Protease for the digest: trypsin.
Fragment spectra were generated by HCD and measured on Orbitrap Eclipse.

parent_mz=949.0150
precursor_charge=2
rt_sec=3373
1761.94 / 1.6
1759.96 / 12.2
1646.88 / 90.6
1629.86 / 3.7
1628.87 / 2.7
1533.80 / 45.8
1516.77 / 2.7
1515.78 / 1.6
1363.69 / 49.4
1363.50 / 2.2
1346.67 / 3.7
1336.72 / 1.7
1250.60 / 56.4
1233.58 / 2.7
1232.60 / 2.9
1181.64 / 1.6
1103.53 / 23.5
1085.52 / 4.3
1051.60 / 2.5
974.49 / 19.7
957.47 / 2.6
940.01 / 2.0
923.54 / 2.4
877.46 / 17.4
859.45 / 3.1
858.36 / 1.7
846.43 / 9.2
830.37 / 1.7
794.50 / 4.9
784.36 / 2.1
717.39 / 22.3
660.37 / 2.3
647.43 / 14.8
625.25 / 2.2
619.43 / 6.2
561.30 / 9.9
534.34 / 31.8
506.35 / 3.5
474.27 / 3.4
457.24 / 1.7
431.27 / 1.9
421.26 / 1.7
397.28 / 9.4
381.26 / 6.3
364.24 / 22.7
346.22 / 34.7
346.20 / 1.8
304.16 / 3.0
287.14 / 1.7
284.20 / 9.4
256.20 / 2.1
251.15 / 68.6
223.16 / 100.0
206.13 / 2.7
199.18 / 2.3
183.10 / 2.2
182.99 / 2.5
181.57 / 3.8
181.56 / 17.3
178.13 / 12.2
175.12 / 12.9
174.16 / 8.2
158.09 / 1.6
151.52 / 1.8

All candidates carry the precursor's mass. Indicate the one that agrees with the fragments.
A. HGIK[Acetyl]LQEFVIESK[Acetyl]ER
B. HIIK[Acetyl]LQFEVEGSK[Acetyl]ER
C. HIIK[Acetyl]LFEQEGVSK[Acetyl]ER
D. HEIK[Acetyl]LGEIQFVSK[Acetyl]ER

Select C (HIIK[Acetyl]LFEQEGVSK[Acetyl]ER). The b and y ion matches total 6 for A, 16 for B, 22 for C and 7 for D.

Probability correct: 0.90
Explained peaks:
  158.09 y1-NH3
  175.12 y1
  223.16 a2
  251.15 b2
  256.20 int. IK[Acetyl]-CO
  284.20 int. IK[Acetyl]
  287.14 y2-NH3
  304.16 y2
  346.22 b3-H2O
  364.24 b3
  397.28 int. IIK[Acetyl]
  431.27 int. K[Acetyl]LF
  457.24 y3-NH3
  474.27 y3
  506.35 a4
  534.34 b4
  561.30 y4
  619.43 a5
  647.43 b5
  660.37 y5
  717.39 y6
  794.50 b6
  846.43 y7
  923.54 b7
  940.01 prec-H2O++
  957.47 y8-NH3
  974.49 y8
  1051.60 b8
  1085.52 y9-H2O
  1103.53 y9
  1232.60 y10-H2O
  1233.58 y10-NH3
  1250.60 y10
  1336.72 b11
  1346.67 y11-NH3
  1363.69 y11
  1515.78 y12-H2O
  1516.77 y12-NH3
  1533.80 y12
  1628.87 y13-H2O
  1629.86 y13-NH3
  1646.88 y13
  1759.96 y14